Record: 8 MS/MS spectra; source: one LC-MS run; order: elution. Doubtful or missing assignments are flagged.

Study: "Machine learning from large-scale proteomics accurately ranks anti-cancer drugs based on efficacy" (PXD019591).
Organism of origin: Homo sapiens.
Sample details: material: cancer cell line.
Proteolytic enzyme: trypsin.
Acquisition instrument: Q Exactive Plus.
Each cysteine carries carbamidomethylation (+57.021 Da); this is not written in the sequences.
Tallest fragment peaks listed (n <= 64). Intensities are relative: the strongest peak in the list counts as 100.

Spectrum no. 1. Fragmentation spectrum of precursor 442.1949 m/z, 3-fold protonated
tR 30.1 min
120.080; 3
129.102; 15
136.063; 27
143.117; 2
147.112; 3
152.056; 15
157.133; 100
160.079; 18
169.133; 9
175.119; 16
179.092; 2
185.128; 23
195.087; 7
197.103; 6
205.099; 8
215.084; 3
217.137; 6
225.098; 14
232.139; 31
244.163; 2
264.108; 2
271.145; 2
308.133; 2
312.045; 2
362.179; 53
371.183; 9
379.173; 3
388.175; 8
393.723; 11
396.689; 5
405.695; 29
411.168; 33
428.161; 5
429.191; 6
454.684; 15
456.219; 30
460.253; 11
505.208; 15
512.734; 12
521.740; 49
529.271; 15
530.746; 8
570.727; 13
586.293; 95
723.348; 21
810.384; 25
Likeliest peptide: ALMTSHGS(ph)VEGR (very strong)
Intensity explained: 76%
Protein match: Protein ECT2 (ECT2, Q9H8V3)
Position in protein: 854-865
Species: Homo sapiens
Fragment ions: 175.119: y1, 232.139: y2, 460.253: y4, 411.168: y7++, 454.684: y8++, 505.208: y9++, 570.727: y10++, 185.128: b2, 529.271: y5-H3PO4, 586.293: y6-H3PO4, 723.348: y7-H3PO4, 362.179: y7-H3PO4++, 810.384: y8-H3PO4, 405.695: y8-H3PO4++, 456.219: y9-H3PO4++, 521.740: y10-H3PO4++, 157.133: a2, 195.087: internal-HG, 197.103: internal-SH-CO, 225.098: internal-SH

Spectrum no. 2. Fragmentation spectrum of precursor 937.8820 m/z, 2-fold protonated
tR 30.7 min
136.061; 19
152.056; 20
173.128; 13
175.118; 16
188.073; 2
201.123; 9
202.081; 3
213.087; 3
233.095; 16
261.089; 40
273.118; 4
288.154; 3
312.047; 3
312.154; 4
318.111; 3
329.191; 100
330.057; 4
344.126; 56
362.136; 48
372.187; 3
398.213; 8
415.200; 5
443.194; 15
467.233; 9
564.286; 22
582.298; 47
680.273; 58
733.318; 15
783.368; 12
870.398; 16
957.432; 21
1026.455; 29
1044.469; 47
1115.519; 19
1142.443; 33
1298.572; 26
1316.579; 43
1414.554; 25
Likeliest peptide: METVSNASSSSNPSS(ph)PGR (very strong)
Intensity explained: 79%
Protein match: Sister chromatid cohesion protein PDS5 homolog B (PDS5B, Q9NTI5)
Position in protein: 1152-1169
Species: Homo sapiens
Fragment ions: 175.118: y1, 329.191: y3, 680.273: y6, 1142.443: y11, 1414.554: y14, 261.089: b2, 362.136: b3, 733.318: b7, 398.213: y4-H3PO4, 582.298: y6-H3PO4, 783.368: y8-H3PO4, 870.398: y9-H3PO4, 957.432: y10-H3PO4, 1044.469: y11-H3PO4, 1316.579: y14-H3PO4, 344.126: b3-H2O, 443.194: b4-H2O, 233.095: a2, 173.128: internal-TV-CO, 201.123: internal-TV, 202.081: internal-SN, 273.118: internal-SNA, 288.154: internal-TVS, 372.187: internal-VSNA

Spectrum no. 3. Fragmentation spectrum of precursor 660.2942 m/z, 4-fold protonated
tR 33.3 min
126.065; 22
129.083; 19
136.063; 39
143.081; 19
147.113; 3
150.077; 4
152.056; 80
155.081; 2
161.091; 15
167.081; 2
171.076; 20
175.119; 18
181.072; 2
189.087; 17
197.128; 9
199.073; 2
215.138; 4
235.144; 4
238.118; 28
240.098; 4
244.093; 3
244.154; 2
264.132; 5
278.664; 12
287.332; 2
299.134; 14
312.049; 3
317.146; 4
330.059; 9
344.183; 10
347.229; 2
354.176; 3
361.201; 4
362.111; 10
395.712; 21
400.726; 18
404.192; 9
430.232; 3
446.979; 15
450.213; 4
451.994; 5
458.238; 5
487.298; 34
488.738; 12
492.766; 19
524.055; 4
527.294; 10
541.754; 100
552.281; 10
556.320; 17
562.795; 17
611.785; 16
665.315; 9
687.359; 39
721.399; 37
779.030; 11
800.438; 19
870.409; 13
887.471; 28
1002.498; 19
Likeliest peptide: STQIENQHQGAQDTSDLMS(ph)PSKR (very strong)
Intensity explained: 33%
Protein match: Integrator complex subunit 10 (INTS10, Q9NVR2)
Position in protein: 213-235
Species: Homo sapiens
Fragment ions: 175.119: y1, 487.298: y4, 244.154: y4++, 189.087: b2, 317.146: b3, 430.232: b4, 235.144: y4-H2O++, 556.320: y5-H3PO4, 278.664: y5-H3PO4++, 687.359: y6-H3PO4, 344.183: y6-H3PO4++, 800.438: y7-H3PO4, 400.726: y7-H3PO4++, 458.238: y8-H3PO4++, 1002.498: y9-H3PO4, 552.281: y10-H3PO4++, 870.409: y16-H3PO4++, 171.076: b2-H2O, 299.134: b3-H2O, 161.091: a2

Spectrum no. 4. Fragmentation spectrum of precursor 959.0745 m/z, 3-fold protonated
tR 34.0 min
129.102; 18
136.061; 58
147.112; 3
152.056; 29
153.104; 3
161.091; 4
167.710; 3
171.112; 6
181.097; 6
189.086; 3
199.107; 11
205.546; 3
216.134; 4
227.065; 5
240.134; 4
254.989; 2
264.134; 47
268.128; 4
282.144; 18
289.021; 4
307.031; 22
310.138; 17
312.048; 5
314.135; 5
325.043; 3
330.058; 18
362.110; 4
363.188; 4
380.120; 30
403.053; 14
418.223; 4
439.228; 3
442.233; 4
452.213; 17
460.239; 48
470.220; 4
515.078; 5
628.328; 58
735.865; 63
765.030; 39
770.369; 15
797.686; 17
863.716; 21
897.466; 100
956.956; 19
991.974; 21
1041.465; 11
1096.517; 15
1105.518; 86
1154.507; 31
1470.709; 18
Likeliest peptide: TS(ph)PTTPEASATNS(ph)PCTSKPATPAPSEK (weak); or TSPTT(ph)PEASATNS(ph)PCTSKPATPAPSEK (very weak); or TSPT(ph)TPEASATNS(ph)PCTSKPATPAPSEK (very weak)
The fragments leave the site open.
Fragment ions (top candidate): 147.112: y1, 363.188: y3, 460.239: y4, 628.328: y6, 897.466: y9, 1470.709: y14, 735.865: y14++, 1041.465: y20++, 1154.507: y22++, 129.102: y1-H2O, 442.233: y4-H2O, 770.369: y15-H3PO4++, 956.956: y19-H3PO4++, 1105.518: y22-H3PO4++, 268.128: b3-H3PO4, 470.220: b5-H3PO4, 161.091: internal-TS-CO, 171.112: internal-PT-CO, 181.097: internal-PT-H2O, 189.086: internal-TS, 199.107: internal-PT, 216.134: internal-SK, 314.135: internal-PSE

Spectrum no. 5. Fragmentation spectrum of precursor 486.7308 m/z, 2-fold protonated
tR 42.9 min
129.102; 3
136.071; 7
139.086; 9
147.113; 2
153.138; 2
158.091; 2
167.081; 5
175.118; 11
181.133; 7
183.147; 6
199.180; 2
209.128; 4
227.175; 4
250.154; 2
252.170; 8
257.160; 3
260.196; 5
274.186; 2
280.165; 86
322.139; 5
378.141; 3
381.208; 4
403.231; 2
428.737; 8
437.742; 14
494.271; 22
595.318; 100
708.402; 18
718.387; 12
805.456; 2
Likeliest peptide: S(ph)PLTGYVR (very strong)
Intensity explained: 78%
Protein match: High mobility group protein 20A (HMG20A, Q9NP66)
Position in protein: 105-112
Species: Homo sapiens
Fragment ions: 175.118: y1, 274.186: y2, 494.271: y4, 595.318: y5, 708.402: y6, 805.456: y7, 403.231: y7++, 378.141: b3, 158.091: y1-NH3, 257.160: y2-NH3, 167.081: b2-H3PO4, 280.165: b3-H3PO4, 381.208: b4-H3PO4, 437.742: prec-H3PO4++, 322.139: internal-TGY

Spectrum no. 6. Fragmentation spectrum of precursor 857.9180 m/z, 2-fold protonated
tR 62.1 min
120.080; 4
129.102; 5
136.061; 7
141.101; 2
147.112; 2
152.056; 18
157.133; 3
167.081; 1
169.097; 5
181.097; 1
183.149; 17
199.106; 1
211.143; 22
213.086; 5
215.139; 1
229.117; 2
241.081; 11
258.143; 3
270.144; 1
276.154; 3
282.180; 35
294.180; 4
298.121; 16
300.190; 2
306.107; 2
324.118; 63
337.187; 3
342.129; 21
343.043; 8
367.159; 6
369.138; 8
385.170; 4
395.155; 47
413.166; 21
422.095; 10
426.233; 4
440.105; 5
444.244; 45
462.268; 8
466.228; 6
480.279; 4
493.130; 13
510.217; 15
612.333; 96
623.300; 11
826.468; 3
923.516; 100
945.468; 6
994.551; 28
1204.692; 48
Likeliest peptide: (ac)-S(ph)ETAPLAPTIPAPAEK (strong)
Intensity explained: 73%
Protein match: Histone H1.3 (H1-3, P16402)
Position in protein: 2-17
Species: Homo sapiens
Fragment ions: 147.112: y1, 276.154: y2, 444.244: y4, 612.333: y6, 826.468: y8, 923.516: y9, 462.268: y9++, 994.551: y10, 1204.692: y12, 440.105: b3, 129.102: y1-H2O, 258.143: y2-H2O, 426.233: y4-H2O, 241.081: b2-H3PO4, 342.129: b3-H3PO4, 422.095: b3-H2O, 413.166: b4-H3PO4, 493.130: b4-H2O, 510.217: b5-H3PO4, 623.300: b6-H3PO4, 141.101: internal-AP-CO, 169.097: internal-AP, 181.097: internal-PT-H2O, 183.149: internal-PL-CO, 199.106: internal-PT, 211.143: internal-PL, 215.139: internal-TI, 270.144: internal-TAP, 282.180: internal-APL, 337.187: internal-PAPA, 466.228: internal-PAPAE, 480.279: internal-PLAPT

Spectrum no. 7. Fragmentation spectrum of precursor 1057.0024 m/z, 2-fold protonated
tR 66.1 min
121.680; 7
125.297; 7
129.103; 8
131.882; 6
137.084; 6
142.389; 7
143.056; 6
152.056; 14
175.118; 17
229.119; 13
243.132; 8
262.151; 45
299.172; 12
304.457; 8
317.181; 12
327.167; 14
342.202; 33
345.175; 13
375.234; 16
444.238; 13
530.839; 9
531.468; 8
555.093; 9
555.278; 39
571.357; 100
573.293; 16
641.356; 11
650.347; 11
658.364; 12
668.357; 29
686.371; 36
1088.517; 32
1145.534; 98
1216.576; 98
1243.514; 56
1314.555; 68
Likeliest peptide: SGSIVELIAGGGSSCS(ph)PVLSR (moderate); or SGSIVELIAGGGSS(ph)CSPVLSR (very weak); or SGSIVELIAGGGS(ph)SCSPVLSR (very weak)
The fragments leave the site open.
Protein match: Huntingtin (HTT, P42858)
Position in protein: 417-437
Species: Homo sapiens
Fragment ions (top candidate): 175.118: y1, 262.151: y2, 375.234: y3, 571.357: y5, 1243.514: y12, 1314.555: y13, 345.175: b4, 444.238: b5, 573.293: b6, 686.371: b7, 1088.517: y11-H3PO4, 1145.534: y12-H3PO4, 1216.576: y13-H3PO4, 327.167: b4-H2O, 555.278: b6-H2O, 668.357: b7-H2O, 317.181: a4, 229.119: internal-VE, 243.132: internal-EL, 299.172: internal-IAGG, 342.202: internal-IVE

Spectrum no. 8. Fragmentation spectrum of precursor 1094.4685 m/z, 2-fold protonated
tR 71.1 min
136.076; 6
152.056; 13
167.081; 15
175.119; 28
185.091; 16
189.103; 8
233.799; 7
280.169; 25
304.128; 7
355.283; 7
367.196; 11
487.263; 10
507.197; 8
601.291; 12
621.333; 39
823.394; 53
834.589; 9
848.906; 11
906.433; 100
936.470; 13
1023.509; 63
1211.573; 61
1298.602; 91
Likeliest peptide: YDPSIS(ph)FSGMSLSDTMTLR (weak); or YDPS(ph)ISFSGMSLSDTMTLR (very weak)
The fragments leave the site open.
Protein match: Beta/gamma crystallin domain-containing protein 1 (CRYBG1, Q9Y4K1)
Position in protein: 1400-1418
Species: Homo sapiens
Fragment ions (top candidate): 175.119: y1, 621.333: y5, 823.394: y7, 936.470: y8, 1023.509: y9, 1211.573: y11, 1298.602: y12, 906.433: y17-H3PO4++, 167.081: internal-PS-H2O, 185.091: internal-PS, 136.076: immonium Y